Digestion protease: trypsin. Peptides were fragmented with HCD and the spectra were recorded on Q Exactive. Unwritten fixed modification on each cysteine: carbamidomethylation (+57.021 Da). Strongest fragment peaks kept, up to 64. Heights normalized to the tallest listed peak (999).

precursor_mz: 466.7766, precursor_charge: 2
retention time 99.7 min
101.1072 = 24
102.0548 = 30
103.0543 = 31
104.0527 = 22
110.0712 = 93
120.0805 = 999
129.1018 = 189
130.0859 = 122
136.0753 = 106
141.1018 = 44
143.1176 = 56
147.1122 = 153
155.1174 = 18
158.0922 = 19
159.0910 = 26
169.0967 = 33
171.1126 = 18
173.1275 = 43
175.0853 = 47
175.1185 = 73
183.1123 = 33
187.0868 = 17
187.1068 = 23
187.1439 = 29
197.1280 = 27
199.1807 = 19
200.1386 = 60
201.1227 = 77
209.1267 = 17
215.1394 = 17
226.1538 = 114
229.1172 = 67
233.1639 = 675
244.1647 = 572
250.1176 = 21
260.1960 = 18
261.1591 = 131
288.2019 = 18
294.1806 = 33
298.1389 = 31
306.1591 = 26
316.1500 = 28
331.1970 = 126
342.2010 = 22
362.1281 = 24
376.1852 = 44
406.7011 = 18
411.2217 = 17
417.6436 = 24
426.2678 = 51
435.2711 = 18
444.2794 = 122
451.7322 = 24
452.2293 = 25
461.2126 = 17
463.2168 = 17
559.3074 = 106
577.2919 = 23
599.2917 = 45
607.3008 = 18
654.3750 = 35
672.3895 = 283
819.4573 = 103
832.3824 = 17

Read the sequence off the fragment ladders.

Taking the precursor at m/z 466.7766 with its charge of 2+, we get a neutral mass of 931.539 Da.

Take water plus a proton (19.018) as the start and read the y series from the C-terminus:
y1 147.1122: +128.0944 = K
y2 244.1647: +97.0525 = P
y3 331.1970: +87.0323 = S
y4 444.2794: +113.0824 = L/I
y6 672.3895: +228.1101 = possibly D + L/I, or E + V, or M + P
y7 819.4573: +147.0678 = F
Last y ion to MH+: 113.09 = L/I

b series (read from the N-terminus; start 1.007, a proton):
b2 261.1591: +260.1518 = possibly F + L/I
b3 376.1852: +115.0261 = D

Given the precursor mass, the b ion at 376.1852 and the y ion at 444.2794 break bonds that are 113.09 apart: L/I

Match: LFDLISPK, calculated mass 931.538 Da. Note that the steps do not separate L from I.

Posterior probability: 99%
Peaks accounted for: y1 = 147.1122, y2 = 244.1647, y3 = 331.1970, y4 = 444.2794, y6 = 672.3895, y7 = 819.4573, b2 = 261.1591, b3 = 376.1852, y1-H2O = 129.1018, y1-NH3 = 130.0859, y2-H2O = 226.1538, y4-H2O = 426.2678, y6-H2O = 654.3750, a2 = 233.1639, internal IS-CO = 173.1275, internal IS-H2O = 183.1123, internal IS = 201.1227, internal DL = 229.1172, internal DLI = 342.2010, imm K = 101.1072, imm F = 120.0805